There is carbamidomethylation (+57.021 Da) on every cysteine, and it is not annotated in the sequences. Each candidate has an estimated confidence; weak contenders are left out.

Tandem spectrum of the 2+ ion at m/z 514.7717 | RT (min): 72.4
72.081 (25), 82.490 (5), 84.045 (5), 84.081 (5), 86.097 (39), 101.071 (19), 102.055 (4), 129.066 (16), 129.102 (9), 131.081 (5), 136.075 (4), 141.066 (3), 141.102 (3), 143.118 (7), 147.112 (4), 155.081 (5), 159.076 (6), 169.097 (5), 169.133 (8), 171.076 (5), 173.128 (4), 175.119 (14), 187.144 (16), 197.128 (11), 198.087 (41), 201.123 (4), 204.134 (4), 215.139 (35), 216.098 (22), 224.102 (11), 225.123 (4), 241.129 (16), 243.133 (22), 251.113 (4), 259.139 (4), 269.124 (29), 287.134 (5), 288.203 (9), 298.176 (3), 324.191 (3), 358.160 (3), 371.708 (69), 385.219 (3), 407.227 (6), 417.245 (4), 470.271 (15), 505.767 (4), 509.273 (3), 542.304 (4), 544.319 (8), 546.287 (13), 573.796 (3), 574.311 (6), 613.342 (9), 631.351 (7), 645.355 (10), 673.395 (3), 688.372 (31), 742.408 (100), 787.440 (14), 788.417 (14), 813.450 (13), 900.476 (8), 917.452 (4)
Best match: GASAPVEELR - 0.99
Precursor mass error: -0.9 ppm
Intensity explained: 71%
Bonds covered: 8 of 9
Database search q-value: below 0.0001
Neutral mass: 1027.529 Da
Order not shown by the fragments: G1-A2
Labelled peaks: {"y6+": 742.408, "y6++": 371.708, "b3-H2O+": 198.087, "Imm-L/I": 86.097, "int(EL-CO)": 215.139, "b4-H2O+": 269.124, "Imm-V": 72.081, "int(EL)": 243.133, "b3+": 216.098, "a2+": 101.071, "b2+": 129.066, "y1+": 175.119, "y7+": 813.450, "y4+": 546.287, "int(PV)": 197.128, "y5+": 645.355, "y2+": 288.203, "y8+": 900.476, "int(PV-CO)": 169.133, "y7++": 407.227, "int(AS)": 159.076, "int(AS-CO)": 131.081, "Imm-E-H2O": 84.045, "b4+": 287.134, "int(AP)": 169.097, "a4+": 259.139, "y3+": 417.245, "int(EL-H2O)": 225.123, "Imm-E": 102.055, "precursor-H2O++": 505.767, "int(AS-H2O)": 141.066, "int(AP-CO)": 141.102, "int(VEE)": 358.160}

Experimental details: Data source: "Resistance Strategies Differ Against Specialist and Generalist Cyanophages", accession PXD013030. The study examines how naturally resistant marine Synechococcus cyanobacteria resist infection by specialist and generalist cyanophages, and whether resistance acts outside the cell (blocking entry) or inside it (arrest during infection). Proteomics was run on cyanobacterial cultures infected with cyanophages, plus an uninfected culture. The sample: organism: Synechococcus; treatment: cyanophage infection. Proteins were subjected to digestion with trypsin. Mass spectrometer: Q Exactive. Fragmentation method: HCD.